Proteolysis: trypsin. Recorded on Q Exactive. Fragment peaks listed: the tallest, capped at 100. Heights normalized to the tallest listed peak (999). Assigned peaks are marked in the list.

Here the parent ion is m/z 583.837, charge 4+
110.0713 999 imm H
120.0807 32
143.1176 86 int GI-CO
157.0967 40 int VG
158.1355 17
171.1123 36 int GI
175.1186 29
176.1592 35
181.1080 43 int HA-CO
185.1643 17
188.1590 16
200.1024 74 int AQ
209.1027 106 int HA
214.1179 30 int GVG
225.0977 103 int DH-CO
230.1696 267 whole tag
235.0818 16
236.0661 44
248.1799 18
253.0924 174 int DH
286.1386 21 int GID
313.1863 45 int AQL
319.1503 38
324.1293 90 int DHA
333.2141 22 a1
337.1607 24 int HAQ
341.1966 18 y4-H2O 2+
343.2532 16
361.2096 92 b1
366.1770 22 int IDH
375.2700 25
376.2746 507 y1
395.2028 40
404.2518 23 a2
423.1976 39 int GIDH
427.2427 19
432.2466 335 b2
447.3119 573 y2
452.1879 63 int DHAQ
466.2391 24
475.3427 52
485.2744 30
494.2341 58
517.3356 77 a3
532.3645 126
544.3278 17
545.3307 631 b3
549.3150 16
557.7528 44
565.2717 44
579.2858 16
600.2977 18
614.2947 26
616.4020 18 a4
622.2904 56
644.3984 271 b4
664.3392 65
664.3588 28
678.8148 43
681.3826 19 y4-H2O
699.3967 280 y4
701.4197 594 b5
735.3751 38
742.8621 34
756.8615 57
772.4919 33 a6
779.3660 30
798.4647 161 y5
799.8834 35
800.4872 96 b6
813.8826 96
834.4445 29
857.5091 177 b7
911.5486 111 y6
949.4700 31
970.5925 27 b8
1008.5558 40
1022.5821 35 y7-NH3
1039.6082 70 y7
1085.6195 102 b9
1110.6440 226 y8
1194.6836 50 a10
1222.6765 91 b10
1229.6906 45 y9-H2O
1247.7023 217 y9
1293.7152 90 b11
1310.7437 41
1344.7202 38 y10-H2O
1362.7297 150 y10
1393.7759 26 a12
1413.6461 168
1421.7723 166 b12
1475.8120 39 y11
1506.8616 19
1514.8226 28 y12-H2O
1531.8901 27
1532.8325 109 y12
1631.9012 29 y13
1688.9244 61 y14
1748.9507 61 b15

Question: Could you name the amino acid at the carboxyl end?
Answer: The residue is lysine (K).

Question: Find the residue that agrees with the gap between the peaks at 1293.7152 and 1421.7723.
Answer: Observed 128.0571, residue mass 128.0586, matched to glutamine (Q).

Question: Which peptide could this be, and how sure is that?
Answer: [TMT6plex]-MALVGVGIDHAQLVDHAK[TMT6plex], very high

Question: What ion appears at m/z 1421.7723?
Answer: The annotation at m/z 1421.7723 is b12, which stands for the first 12 residues (MALVGVGIDHAQ), charge 1+.

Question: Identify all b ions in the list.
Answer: b1, b2, b3, b4, b5, b6, b7, b8, b9, b10, b11, b12 and b15.